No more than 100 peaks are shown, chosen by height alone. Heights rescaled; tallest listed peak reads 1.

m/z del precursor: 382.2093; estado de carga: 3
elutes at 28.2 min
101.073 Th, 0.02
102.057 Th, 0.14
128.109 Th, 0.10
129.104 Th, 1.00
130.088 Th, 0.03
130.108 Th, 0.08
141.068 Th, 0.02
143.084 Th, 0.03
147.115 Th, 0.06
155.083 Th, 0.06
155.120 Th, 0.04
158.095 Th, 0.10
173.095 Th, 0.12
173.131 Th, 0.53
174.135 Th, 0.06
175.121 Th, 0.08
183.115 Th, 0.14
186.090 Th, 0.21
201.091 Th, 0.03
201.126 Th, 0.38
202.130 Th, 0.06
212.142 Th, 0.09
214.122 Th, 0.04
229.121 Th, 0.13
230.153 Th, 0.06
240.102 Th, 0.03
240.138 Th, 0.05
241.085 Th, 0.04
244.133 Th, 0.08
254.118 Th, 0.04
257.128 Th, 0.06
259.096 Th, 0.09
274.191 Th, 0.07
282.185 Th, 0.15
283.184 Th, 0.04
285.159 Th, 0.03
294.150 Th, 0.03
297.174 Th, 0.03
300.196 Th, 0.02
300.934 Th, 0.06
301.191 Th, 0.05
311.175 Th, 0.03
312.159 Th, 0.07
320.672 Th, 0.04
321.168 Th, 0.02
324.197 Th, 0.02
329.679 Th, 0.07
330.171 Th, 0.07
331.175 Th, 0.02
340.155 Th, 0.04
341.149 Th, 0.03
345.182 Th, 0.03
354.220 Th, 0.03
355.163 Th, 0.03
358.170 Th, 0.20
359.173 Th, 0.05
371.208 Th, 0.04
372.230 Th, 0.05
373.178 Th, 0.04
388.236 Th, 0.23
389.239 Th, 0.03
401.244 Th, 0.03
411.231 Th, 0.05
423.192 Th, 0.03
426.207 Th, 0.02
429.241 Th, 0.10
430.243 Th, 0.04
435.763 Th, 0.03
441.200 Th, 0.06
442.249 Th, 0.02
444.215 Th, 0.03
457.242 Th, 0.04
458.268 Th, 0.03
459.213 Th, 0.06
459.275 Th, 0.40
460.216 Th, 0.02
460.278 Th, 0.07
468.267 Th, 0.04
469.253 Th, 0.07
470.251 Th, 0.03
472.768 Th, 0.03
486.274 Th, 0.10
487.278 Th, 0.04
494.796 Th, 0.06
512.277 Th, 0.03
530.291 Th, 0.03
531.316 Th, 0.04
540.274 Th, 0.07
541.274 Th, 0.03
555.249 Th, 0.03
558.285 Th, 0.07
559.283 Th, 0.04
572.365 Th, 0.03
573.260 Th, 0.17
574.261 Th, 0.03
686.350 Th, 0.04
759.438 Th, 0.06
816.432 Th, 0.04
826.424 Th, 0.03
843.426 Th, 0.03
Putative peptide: AEKDEIANVR (confidence 99%)
PTMs: none
Chemical formula: C47H81N15O18
Bond coverage: 8 of 9
Protein: Chaperone protein ClpB (clpB, A0A2X0QM83)
Location: 463-472
Organism: Brochothrix thermosphacta
Precursor neutral mass: 1143.606 Da
Assigned peaks:
102.057	imm(E)
158.095	y1-17
173.095	a2
175.121	y1
201.091	b2
274.191	y2
285.159	ANV internal
301.191	a3
311.175	b3-18
312.159	b3-17
371.208	y3-17
373.178	EKD internal
388.236	y3
389.239	y3 13C
426.207	b4-18
442.249	y4-17
444.215	b4
459.275	y4
460.278	y4 13C
472.768	y8^2
555.249	b5-18
572.365	y5
573.260	b5
574.261	b5 13C
686.350	b6
816.432	y7

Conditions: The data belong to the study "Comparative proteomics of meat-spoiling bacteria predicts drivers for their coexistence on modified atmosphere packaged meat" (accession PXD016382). Sample details: material: bacterial cells; medium: meat simulation medium; time: exponential growth phase. Enzyme used for proteolysis: trypsin. Which instrument and fragmentation? Q Exactive HF-X and HCD.